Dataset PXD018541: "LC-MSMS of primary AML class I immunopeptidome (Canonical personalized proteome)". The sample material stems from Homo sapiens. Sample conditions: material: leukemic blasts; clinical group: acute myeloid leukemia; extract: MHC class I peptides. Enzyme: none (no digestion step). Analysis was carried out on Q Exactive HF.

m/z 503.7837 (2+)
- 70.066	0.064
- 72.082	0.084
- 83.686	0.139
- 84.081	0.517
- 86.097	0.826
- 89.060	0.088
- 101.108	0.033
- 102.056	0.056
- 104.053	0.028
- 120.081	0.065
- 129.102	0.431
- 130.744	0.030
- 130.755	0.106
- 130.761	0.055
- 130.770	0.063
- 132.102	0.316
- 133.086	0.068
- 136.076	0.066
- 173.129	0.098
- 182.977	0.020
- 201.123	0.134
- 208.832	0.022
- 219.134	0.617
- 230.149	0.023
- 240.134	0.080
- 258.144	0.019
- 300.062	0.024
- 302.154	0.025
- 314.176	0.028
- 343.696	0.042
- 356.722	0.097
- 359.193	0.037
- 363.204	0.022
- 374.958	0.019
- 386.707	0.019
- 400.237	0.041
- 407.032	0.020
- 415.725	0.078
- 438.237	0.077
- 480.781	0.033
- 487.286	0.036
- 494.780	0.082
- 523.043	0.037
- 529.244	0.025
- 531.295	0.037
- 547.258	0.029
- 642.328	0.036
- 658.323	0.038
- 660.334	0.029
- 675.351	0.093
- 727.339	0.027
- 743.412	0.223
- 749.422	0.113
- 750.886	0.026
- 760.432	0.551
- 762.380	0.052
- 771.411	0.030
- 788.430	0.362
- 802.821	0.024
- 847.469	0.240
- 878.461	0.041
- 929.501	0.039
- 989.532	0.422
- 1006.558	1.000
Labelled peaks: 132.102 (y1 +L) | 219.134 (y2 +S) | 749.422 (y7) | 878.461 (y8 +E) | 258.144 (b2 +KE) | 359.193 (b3 +T) | 487.286 (b4 +K) | 675.351 (b6 +GM) | 788.430 (b7 +I) | 438.237 (b8^2 +S) | 201.123 (y2-H2O) | 240.134 (b2-H2O) | 658.323 (b6-NH3) | 771.411 (b7-NH3) | 101.108 (a1) | 230.149 (a2) | 494.780 (precursor-H2O^2) | 1006.558 (precursor) | 302.154 (int(GMI)) | 84.081 (imm K-NH3) | 86.097 (imm L/I) | 102.056 (imm E) | 104.053 (imm M)
Likeliest peptide: KETKGMISL, probability 0.99
Modified residues: none
Calculated monoisotopic mass: 1005.5529 Da
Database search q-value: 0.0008
Protein's organism: Homo sapiens
Neutral mass: 1005.553 Da
Order not fixed by the main ion series: G5-M6